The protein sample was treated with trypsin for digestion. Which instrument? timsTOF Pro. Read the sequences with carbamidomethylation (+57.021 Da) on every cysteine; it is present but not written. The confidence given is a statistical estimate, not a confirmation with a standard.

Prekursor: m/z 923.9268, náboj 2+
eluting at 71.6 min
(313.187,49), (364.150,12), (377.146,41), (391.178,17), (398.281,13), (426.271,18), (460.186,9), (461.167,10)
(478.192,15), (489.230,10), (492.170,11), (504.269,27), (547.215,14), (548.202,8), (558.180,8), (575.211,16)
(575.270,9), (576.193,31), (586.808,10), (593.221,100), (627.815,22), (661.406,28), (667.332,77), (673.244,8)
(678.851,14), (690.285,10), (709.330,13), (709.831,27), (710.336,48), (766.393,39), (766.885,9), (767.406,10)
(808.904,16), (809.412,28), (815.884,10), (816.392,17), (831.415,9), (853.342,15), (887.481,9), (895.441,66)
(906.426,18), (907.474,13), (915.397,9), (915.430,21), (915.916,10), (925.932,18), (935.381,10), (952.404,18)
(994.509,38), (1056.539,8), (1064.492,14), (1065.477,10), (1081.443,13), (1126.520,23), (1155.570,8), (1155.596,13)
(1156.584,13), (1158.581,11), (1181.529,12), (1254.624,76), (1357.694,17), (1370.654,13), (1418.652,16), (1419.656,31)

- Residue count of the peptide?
  The peptide is 15 residues long.

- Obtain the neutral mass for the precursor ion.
  In daltons, 1845.839, from (m/z − 1.00728) × 2.

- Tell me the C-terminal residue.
  K, that is, lysine.

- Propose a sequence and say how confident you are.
  1. TDFNDPYVEVYIDEK | confident, 99%

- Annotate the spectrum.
  364.150: b3
377.146: DFN internal
391.178: y3
460.186: b4-H2O
461.167: b4-NH3
478.192: b4
492.170: DFND internal
504.269: y4
575.211: b5-H2O
576.193: b5-NH3
593.221: b5
627.815: y10++
667.332: y5
673.244: b6-NH3
766.393: y6
815.884: y13++
816.392: y13++ 13C
853.342: b7
895.441: y7
915.397: parent-NH3++
935.381: b8-NH3
952.404: b8
994.509: y8
1081.443: b9
1254.624: y10

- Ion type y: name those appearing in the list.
  y3, y4, y5, y6, y7, y8, y10 and y13.